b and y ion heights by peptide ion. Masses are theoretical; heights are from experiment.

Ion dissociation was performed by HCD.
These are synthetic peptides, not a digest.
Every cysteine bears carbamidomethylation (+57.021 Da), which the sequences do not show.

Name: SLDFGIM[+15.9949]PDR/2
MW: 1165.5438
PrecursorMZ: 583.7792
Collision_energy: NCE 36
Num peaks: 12
175.119 68 y1
201.123 100 b2
316.150 73 b3
324.163 2 y5^2
387.199 71 y3
426.208 3 y7^2
520.240 3 b5
534.234 48 y4
647.318 18 y5
704.340 71 y6
851.408 36 y7
966.435 48 y8

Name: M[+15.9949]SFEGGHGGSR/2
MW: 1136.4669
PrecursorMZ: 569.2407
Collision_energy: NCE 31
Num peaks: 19
175.119 15 y1
235.075 43 b2
257.130 3 y5^2
262.151 3 y2
314.152 11 y7^2
319.172 4 y3
376.194 34 y4
378.673 9 y8^2
382.143 32 b3
452.207 33 y9^2
495.723 18 y10^2
511.186 8 b4
513.253 24 y5
570.274 26 y6
627.296 100 y7
756.338 78 y8
762.288 3 b7
903.407 55 y9
990.439 26 y10

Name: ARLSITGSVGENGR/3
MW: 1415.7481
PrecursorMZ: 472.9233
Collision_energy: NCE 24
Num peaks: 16
316.162 6 y6^2
321.700 4 b6^2
346.183 8 y3
350.211 2 b7^2
393.727 6 b8^2
428.262 3 b4
475.226 11 y4
532.247 100 y5
541.346 12 b5
631.316 11 y6
673.363 2 y13^2
699.415 12 b7
718.348 4 y7
775.369 8 y8
786.447 26 b8
885.515 3 b9

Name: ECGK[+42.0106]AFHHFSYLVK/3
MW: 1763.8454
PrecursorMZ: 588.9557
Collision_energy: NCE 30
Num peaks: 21
147.113 43 y1
246.181 20 y2
290.081 10 b2
359.265 6 y3
447.248 19 y7^2
515.777 39 y8^2
522.329 2 y4
589.311 79 y9^2
609.361 12 y5
622.269 3 b10^2
624.830 67 y10^2
703.801 3 b11^2
709.883 16 y11^2
738.393 100 y12^2
756.429 20 y6
809.877 1 b13^2
818.409 9 y13^2
872.372 1 b7
893.488 26 y7
1030.547 6 y8
1248.652 2 y10

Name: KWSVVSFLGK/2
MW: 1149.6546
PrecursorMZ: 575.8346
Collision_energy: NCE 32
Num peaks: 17
147.113 16 y1
204.134 49 y2
315.182 16 b2
317.218 25 y3
402.214 4 b3
464.287 16 y4
501.282 4 b4
551.319 33 y5
600.350 5 b5
650.387 28 y6
687.382 4 b6
749.456 16 y7
834.451 12 b7
836.488 100 y8
947.535 5 b8
1004.556 7 b9
1022.567 58 y9